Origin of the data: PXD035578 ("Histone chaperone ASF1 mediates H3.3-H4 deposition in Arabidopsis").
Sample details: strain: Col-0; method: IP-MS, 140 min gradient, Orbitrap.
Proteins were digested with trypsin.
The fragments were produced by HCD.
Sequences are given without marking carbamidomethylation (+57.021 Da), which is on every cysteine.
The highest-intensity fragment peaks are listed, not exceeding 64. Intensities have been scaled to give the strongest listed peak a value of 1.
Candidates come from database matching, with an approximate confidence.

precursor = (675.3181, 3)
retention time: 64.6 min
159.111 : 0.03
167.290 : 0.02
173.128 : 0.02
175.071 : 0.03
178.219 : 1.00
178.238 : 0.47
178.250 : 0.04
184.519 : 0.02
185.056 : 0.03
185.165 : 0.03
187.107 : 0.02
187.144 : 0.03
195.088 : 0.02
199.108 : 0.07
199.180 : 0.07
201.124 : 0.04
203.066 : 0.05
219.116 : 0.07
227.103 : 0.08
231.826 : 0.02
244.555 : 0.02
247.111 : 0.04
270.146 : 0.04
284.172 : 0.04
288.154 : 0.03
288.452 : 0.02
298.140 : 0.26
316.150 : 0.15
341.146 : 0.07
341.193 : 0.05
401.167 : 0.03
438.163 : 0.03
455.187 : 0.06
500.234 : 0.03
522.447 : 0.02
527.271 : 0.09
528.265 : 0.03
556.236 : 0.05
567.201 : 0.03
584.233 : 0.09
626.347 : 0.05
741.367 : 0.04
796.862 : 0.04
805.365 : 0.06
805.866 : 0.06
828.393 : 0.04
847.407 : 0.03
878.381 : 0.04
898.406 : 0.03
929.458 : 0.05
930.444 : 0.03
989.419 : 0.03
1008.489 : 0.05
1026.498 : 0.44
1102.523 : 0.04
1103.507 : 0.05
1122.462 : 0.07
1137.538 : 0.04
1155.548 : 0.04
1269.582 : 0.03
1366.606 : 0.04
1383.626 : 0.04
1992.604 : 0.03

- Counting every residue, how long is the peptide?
  18 residues long.

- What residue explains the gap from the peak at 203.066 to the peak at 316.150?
  The peaks are 113.084 apart, matching leucine or isoleucine (L/I) with residue mass 113.084.

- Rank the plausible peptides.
  DSIVPENNEPTSDVWGHK
Confidence in the match: 0.99

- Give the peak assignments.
  175.071 = a2, 185.056 = b2-H2O, 203.066 = b2, 284.172 = y2, 288.154 = a3, 298.140 = b3-H2O, 316.150 = b3, 341.146 = internal-PEN, 341.193 = y3, 401.167 = internal-PTSD, 455.187 = internal-PENN, 500.234 = internal-PTSDV, 527.271 = y4, 584.233 = internal-PENNE, 741.367 = y6, 805.365 = y14++, 805.866 = y14++ M+1, 828.393 = y7, 1008.489 = y9-H2O, 1026.498 = y9, 1137.538 = y10-H2O, 1155.548 = y10, 1269.582 = y11, 1366.606 = y12-NH3, 1383.626 = y12

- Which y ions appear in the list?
  y2, y3, y4, y6, y7, y9, y10, y11, y12 and y14.